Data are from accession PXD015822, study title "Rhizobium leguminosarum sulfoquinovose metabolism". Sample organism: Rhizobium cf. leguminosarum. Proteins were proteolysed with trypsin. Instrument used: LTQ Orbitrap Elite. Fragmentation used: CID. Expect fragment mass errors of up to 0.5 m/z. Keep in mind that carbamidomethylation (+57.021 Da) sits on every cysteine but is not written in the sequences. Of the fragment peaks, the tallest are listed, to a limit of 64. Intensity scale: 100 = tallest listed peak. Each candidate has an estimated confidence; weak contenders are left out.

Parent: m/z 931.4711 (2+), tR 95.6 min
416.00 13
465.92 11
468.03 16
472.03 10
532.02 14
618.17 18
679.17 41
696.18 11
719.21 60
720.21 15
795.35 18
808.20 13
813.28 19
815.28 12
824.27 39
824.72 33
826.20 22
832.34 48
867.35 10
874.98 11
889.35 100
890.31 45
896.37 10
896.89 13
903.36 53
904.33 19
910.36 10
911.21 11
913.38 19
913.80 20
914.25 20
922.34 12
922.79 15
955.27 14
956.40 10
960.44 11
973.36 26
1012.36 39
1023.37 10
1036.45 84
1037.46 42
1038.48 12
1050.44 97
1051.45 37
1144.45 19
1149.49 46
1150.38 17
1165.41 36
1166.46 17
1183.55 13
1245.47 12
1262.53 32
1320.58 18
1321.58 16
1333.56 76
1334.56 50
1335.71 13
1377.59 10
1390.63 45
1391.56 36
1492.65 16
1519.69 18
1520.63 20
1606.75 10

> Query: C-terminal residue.
Arginine, i.e. R.

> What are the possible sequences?
LTQEGPAEFPIFEDLR
Estimated probability: 0.99
Other contenders: none found

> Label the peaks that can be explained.
y7 = 889.35, y8 = 1036.45, y11 = 1333.56, y11 iso1 = 1334.56, y7 iso1 = 890.31, y12 = 1390.63, y8 iso1 = 1037.46, y5 = 679.17, y14++ = 824.27, y12 iso1 = 1391.56, y9 = 1165.41, b9 = 973.36, b8 = 826.20, y13 iso1 = 1520.63, y13 = 1519.69, y4 = 532.02, b9-H2O = 955.27, b11 = 1183.55, b8-H2O = 808.20, parent-H2O++ = 922.34, y15++ = 874.98, b4 = 472.03, b9-H2O iso1 = 956.40

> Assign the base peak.
That peak, m/z 889.35, is y7: the last 7 residues (PIFEDLR), charge 1+.

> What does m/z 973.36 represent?
The peak at m/z 973.36 is assigned to b9, which represents the first 9 residues (LTQEGPAEF), charge 1+.